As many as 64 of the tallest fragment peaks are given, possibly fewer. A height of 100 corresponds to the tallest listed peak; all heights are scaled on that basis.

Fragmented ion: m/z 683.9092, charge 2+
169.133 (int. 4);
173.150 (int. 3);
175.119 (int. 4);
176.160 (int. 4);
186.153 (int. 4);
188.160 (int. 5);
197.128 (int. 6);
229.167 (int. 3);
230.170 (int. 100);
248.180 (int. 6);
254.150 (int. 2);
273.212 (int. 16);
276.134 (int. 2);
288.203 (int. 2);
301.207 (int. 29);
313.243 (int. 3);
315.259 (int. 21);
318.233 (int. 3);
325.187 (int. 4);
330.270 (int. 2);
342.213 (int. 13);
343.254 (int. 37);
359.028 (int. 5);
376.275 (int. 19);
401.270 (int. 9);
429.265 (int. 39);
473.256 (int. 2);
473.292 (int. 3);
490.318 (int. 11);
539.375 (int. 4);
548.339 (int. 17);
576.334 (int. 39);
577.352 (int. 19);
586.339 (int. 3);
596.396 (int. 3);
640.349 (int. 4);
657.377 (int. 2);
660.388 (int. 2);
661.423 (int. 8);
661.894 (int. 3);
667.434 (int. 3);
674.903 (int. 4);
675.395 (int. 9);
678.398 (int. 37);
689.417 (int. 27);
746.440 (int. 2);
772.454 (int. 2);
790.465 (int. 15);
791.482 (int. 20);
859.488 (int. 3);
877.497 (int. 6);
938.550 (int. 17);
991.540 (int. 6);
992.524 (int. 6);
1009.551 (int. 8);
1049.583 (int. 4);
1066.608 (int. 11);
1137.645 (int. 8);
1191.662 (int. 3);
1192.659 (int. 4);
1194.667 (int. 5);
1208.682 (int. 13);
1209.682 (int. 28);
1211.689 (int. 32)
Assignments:
m/z 230.17: tag ion
m/z 273.21: a1
m/z 276.13: int QF
m/z 301.21: b1
m/z 376.28: y1
m/z 401.27: a2
m/z 429.27: b2
m/z 473.29: y2-NH3
m/z 490.32: y2
m/z 548.34: a3
m/z 576.33: b3
m/z 577.35: y3
m/z 660.39: y4-H2O
m/z 661.42: a4
m/z 674.90: precursor-H2O(2+)
m/z 675.40: precursor-NH3(2+)
m/z 678.40: y4
m/z 689.42: b4
m/z 772.45: b5-H2O
m/z 790.47: b5
m/z 791.48: y5
m/z 859.49: b6-H2O
m/z 877.50: b6
m/z 938.55: y6
m/z 991.54: b7
m/z 1049.58: y7-NH3
m/z 1066.61: y7
ID: [+229.1629]-AQFITSNK[+229.1629]
Reliability: secure
PTMs: a TMT 6/10/11-plex tag on the N-terminus and a TMT 6/10/11-plex tag on K8
Mass error: +1.2 ppm
Share of listed intensity explained: 64%

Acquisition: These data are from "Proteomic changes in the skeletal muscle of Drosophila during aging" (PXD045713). The sample derives from Drosophila melanogaster. Experimental condition: run type: fraction series; strain: w1118; material: thorax (skeletal muscle), male; mixed conditions: age 1 week and 8 weeks; fraction: 6. Digestion of the proteins employed trypsin. Note that the data were acquired on Orbitrap Fusion with HCD fragmentation.